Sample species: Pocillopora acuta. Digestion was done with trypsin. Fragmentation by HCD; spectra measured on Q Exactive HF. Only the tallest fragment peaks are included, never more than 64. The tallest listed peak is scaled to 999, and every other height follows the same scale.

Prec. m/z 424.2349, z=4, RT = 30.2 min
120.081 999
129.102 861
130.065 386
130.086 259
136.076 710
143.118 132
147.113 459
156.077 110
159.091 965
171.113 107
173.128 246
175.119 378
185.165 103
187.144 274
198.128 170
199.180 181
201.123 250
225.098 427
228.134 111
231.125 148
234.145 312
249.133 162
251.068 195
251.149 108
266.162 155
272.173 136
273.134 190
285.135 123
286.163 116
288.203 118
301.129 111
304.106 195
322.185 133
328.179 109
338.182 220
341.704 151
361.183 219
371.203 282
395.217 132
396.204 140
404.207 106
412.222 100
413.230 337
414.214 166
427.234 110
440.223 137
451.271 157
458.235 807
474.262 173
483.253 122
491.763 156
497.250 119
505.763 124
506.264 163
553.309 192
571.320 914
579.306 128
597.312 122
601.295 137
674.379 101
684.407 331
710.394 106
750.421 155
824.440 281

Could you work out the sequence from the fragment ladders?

In neutral form, the 4+ precursor at m/z 424.2349 has a mass of 1692.910 Da.

Series: y; read from: C-terminus; start: water plus a proton (19.018):
y1 147.113: +128.095 = K
y2 234.145: +87.032 = S
y3 371.203: +137.058 = H
y4 458.235: +87.032 = S
y5 571.320: +113.085 = L/I
y6 684.407: +113.087 = L/I
From the end of the y ladder to the whole peptide (MH+): 1009.51 = a gap, not read here

b series, read from the N-terminus, beginning at a proton (1.007):
b2 266.162: +265.155 = tentatively H + K, order unknown
b3 413.230: +147.068 = F
b5 597.312: +184.082 = tentatively P + S, order unknown
b6 710.394: +113.082 = L/I
b7 824.440: +114.046 = N

Given the precursor mass, the b ion at 824.440 and the y ion at 684.407 break bonds that are 186.08 apart: W

Together the steps give [gap 265.155]F[gap 184.082]LNWLLSHSK, with each open stretch written as its mass. Each L may be isoleucine.

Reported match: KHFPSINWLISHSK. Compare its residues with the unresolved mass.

KH weighs 265.154, for the gap of 265.155.
PS weighs 184.085, for the gap of 184.082.
Total: 1692.910 Da calculated, 1692.910 Da from the precursor.

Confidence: 0.99
Fragment matches: y1 +K = 147.113, y2 +S = 234.145, y3 +H = 371.203, y4 +S = 458.235, y5 +I = 571.320, y5++ = 286.163, y6 +L = 684.407, b2 +KH = 266.162, b3 +F = 413.230, b5 +PS = 597.312, b6 +I = 710.394, b7 +N = 824.440, b8++ +W = 505.763, y1-H2O = 129.102, y1-NH3 = 130.086, y4-H2O = 440.223, y5-H2O = 553.309, y7-NH3++ = 427.234, b2-NH3 = 249.133, b3-H2O = 395.217, b3-NH3 = 396.204, b5-H2O = 579.306, b7-NH3++ = 404.207, b8-NH3++ = 497.250, int SI-CO = 173.128, int SI = 201.123, int SH = 225.098, int IN = 228.134, int NW-CO = 273.134, int HF = 285.135, int NW = 301.129, int ISH = 338.182, int PSIN = 412.222, int INW = 414.214, Imm-F = 120.081, Imm-W = 159.091